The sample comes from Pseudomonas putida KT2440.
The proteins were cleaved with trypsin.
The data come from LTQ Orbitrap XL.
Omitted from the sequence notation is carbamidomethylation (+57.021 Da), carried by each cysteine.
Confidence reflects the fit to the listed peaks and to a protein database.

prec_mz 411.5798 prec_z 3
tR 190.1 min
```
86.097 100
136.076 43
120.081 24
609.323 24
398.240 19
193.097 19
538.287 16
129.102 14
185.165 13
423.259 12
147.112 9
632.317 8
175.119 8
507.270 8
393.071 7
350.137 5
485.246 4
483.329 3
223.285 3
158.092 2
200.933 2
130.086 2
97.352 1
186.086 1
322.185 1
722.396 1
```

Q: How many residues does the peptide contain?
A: 11 residues.

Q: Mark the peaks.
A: 147.112: y1; 423.259: y3; 538.287: y4; 609.323: y5; 398.240: b4; 129.102: y1-H2O; 130.086: y1-NH3; 185.165: a2; 158.092: internal QG-CO; 186.086: internal QG; 350.137: internal ADY; 86.097: imm(L/I); 136.076: imm(Y)

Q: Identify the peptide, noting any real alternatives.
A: {"LVQGILADYLK": "very high"}